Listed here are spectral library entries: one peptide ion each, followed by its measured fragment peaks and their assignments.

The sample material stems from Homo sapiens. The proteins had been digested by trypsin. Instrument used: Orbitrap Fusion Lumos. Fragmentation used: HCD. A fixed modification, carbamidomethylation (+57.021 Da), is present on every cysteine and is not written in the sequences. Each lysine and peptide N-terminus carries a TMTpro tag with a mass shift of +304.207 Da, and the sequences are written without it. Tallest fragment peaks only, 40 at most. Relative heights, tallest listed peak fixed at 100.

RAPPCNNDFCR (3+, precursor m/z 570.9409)
149.143: 14
175.118: 59 <y1>
178.323: 38
206.047: 19
230.170: 16
252.681: 16
305.214: 20 <cleaved tag>
444.288: 20
482.216: 78 <y3>
515.325: 49 <b2-17>
517.282: 40
538.786: 41
538.812: 38
540.604: 25
549.641: 18
590.235: 40 <y9^2>
615.302: 100 <b8^2>
688.838: 20 <b9^2>
698.253: 14 <internal PPCNND>
708.875: 14
711.286: 18 <y5>
743.891: 18
769.335: 18
775.339: 36
775.837: 51
777.343: 68
778.347: 87
786.442: 14
792.341: 13
825.326: 21 <y6>
978.472: 33
979.468: 63
980.467: 84
983.478: 45
984.483: 51
985.354: 18 <y7>
1072.468: 13
1082.408: 35 <y8>
1179.461: 56 <y9>
1250.500: 23 <y10>
Match probability: 99%